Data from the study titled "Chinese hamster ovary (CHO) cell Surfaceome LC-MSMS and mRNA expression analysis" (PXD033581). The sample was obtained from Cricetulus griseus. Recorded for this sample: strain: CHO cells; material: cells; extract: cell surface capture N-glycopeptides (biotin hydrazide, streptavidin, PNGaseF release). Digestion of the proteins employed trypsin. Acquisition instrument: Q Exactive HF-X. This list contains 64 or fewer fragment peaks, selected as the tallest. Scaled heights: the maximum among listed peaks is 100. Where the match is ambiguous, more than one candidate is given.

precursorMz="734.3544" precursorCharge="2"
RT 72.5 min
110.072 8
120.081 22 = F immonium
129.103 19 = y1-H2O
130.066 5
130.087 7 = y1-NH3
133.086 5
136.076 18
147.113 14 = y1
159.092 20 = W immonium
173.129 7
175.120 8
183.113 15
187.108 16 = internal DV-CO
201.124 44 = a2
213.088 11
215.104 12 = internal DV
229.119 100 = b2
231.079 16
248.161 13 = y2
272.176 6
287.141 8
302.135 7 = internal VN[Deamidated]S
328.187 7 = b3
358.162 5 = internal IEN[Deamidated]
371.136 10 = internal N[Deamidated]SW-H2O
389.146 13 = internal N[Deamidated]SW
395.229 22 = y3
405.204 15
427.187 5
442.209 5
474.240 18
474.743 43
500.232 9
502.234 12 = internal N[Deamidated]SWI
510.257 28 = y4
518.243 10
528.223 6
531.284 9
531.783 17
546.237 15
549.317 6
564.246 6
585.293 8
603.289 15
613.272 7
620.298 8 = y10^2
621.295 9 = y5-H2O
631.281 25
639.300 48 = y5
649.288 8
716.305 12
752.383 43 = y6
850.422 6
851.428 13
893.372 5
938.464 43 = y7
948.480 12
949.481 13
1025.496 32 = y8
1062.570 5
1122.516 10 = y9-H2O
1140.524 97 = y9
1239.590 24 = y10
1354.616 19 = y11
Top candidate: IDVN[Deamidated]SWIEN[Deamidated]FTK
Posterior probability: 99%
Modified residues: deamidation on N4 and deamidation on N9 | Elemental formula: C67H98N14O23 | Precursor error: +0.9 ppm | Bond coverage: 11 of 11 | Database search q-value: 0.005 | Order not shown by the fragments: none